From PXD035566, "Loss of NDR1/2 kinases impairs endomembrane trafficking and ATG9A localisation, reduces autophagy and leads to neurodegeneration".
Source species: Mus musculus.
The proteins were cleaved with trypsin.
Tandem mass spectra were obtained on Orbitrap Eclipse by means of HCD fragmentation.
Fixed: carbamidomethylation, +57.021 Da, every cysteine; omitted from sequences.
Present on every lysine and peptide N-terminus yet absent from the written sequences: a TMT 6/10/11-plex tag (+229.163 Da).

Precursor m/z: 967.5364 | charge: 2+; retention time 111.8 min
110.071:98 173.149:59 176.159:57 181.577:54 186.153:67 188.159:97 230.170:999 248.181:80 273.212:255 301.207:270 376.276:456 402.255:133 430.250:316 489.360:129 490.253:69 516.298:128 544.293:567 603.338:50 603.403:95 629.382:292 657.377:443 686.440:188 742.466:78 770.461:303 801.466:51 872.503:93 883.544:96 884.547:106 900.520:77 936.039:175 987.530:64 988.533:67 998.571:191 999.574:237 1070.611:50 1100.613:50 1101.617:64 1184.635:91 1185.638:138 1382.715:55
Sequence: AENLLLDADM[Oxidation]NIK
Conf.: almost certain
PTMs: oxidation on M10; Calculated mass: 1933.0596 Da; Explained intensity: 84%; Observed mass: 1933.058 Da; Residues the ladder does not order: A8-D9
Ions assigned: 230.170 is whole tag, 544.293 is b3+, 376.276 is y1+, 657.377 is b4+, 430.250 is b2+, 770.461 is b5+, 629.382 is a4+, 301.207 is b1+, 273.212 is a1+, 999.574 is b7+ isotope, 998.571 is b7+, 686.440 is y4-CH4SO+, 402.255 is a2+, 489.360 is y2+, 516.298 is a3+, 884.547 is b6+ isotope, 883.544 is b6+, 603.403 is y3+, 872.503 is y6-CH4SO+, 1184.635 is b9+, 742.466 is a5+, 988.533 is y7-CH4SO+ isotope, 1101.617 is y8-CH4SO+ isotope, 987.530 is y7-CH4SO+, 801.466 is y5-CH4SO+, 1100.613 is y8-CH4SO+